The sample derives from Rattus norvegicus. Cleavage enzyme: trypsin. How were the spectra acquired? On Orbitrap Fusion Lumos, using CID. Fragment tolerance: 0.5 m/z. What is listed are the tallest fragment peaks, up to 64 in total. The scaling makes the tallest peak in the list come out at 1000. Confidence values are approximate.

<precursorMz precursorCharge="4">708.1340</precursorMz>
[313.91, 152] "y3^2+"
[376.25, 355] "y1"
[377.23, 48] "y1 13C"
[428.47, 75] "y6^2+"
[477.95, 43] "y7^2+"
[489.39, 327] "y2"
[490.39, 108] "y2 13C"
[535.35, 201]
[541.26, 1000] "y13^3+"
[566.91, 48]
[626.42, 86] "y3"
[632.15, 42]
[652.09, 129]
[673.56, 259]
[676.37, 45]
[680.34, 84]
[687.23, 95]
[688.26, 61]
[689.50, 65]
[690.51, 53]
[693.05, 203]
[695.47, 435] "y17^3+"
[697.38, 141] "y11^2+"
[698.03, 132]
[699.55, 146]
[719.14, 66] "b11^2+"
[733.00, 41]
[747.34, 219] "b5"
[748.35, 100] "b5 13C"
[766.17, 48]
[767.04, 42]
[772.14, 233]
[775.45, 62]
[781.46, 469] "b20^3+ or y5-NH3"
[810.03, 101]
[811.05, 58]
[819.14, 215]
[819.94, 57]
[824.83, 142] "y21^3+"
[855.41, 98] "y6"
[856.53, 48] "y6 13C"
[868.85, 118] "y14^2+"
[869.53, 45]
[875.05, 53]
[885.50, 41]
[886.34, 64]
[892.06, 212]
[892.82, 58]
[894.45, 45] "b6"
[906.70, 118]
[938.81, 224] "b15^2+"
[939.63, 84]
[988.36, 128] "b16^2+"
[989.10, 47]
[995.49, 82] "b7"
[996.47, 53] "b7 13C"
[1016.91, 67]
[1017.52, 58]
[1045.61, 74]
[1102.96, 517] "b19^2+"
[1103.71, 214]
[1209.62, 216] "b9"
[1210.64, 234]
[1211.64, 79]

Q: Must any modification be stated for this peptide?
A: The answer is yes: a TMT 6/10/11-plex tag on the N-terminus and a TMT 6/10/11-plex tag on K22.

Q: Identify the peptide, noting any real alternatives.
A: [TMT6plex]-EATTDFTVDARPLTQVGGDHIK[TMT6plex], probability 99%